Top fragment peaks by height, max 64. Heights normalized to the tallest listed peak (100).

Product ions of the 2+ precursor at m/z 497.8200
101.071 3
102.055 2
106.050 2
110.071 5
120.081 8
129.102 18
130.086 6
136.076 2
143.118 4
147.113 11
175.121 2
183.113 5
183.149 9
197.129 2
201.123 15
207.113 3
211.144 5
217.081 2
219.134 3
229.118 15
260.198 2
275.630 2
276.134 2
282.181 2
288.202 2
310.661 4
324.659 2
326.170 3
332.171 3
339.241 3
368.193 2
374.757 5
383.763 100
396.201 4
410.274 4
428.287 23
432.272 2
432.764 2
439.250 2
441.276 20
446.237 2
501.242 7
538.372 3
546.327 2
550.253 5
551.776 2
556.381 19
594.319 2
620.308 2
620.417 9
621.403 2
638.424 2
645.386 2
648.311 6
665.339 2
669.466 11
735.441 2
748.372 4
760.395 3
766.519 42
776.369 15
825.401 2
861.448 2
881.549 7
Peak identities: {"147.11": "y1+", "260.20": "y2+", "428.29": "y4+", "556.38": "y5+", "669.47": "y6+", "766.52": "y7+", "383.76": "y7++", "881.55": "y8+", "441.28": "y8++", "229.12": "b2+", "326.17": "b3+", "735.44": "b7+", "129.10": "y1-H2O+", "130.09": "y1-NH3+", "410.27": "y4-H2O+", "432.27": "y8-H2O++", "432.76": "y8-NH3++", "201.12": "a2+", "183.15": "int. PI-CO", "211.14": "int. PI", "282.18": "int. PAL", "339.24": "int. PIK", "620.42": "int. PIKPAL"}
Proposed sequence: IDPIKPALK, 0.99
Mods: none
Share of listed intensity explained: 71%
Bonds covered: 7 of 8
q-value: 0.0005
Protein match: Endothelin-converting enzyme 1 (Celly_1578, F0RA58)
Species: Cellulophaga lytica
Precursor neutral mass: 993.625 Da

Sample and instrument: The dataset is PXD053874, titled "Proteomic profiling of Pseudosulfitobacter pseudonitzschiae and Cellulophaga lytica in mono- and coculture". Species listed for the study: Cellulophaga lytica and Pseudosulfitobacter pseudonitzschiae. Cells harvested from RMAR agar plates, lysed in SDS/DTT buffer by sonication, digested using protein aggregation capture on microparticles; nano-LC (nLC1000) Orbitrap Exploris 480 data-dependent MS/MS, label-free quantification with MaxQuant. Proteins were cut into peptides with trypsin. For these measurements the instrument was Orbitrap Exploris 480 and fragmentation was done by HCD.